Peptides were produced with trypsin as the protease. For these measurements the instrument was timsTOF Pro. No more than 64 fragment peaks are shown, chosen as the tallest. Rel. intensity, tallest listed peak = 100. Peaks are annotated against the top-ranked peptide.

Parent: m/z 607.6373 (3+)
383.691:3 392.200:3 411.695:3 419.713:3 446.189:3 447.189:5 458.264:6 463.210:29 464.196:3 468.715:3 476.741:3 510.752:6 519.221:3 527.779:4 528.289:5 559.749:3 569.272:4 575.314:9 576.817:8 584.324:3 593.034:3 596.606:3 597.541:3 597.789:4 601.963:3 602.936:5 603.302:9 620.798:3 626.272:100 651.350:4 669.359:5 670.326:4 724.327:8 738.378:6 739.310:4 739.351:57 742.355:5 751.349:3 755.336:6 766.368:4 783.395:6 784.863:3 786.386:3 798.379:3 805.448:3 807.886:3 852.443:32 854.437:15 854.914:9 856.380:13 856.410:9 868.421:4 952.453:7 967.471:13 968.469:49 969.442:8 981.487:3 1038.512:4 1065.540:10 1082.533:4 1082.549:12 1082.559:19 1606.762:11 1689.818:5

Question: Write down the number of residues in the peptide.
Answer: It has 15 residues.

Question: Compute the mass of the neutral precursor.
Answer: 1819.890 Da, calculated as (m/z − 1.00728) × 3.

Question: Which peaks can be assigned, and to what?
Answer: 463.210 = y3 +C(cam)QR | 626.272 = y4 +Y | 739.351 = y5 +L | 852.443 = y6 +L | 967.471 = y7 +D | 1038.512 = y8 +A | 1606.762 = y13 | 458.264 = b4 | 669.359 = b6 +PN | 783.395 = b7 +N | 392.200 = b7++ | 854.437 = b8 +A | 1082.549 = b10 +DL | 446.189 = y3-NH3 | 510.752 = y8-H2O++ | 1689.818 = y14-H2O | 651.350 = b6-H2O | 766.368 = b7-NH3 | 383.691 = b7-NH3++ | 952.453 = b9-NH3 | 1065.540 = b10-NH3 | 751.349 = b13-NH3++ | 601.963 = precursor-NH3+++

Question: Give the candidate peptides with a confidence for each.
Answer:
* ITKDPNNADLLYC(cam)QR | confident, 99%

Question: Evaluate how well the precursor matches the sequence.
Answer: A theoretical m/z of 607.6368 puts the error at +0.8 ppm.

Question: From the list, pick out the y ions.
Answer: y3, y4, y5, y6, y7, y8 and y13.